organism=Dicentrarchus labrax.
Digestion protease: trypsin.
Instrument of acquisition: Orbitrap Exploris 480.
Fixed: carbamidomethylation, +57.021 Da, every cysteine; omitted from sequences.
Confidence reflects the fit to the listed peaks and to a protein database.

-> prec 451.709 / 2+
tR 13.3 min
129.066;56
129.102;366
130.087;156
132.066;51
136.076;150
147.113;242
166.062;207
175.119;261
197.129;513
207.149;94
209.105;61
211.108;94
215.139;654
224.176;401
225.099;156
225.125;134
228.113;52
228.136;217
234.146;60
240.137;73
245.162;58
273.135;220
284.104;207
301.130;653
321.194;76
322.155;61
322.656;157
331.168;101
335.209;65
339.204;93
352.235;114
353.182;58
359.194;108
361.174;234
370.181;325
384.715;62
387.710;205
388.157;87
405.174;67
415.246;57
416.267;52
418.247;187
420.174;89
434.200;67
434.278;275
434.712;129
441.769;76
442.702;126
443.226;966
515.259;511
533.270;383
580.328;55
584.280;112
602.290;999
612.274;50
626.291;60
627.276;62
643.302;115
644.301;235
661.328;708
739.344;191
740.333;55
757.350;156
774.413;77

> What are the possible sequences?
YHSPNER - 0.90

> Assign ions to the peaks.
175.119 → y1
515.259 → y4
602.290 → y5
739.344 → y6
370.181 → y6++
301.130 → b2
388.157 → b3
584.280 → y5-H2O
361.174 → y6-H2O++
273.135 → a2
442.702 → p-H2O++
136.076 → imm Y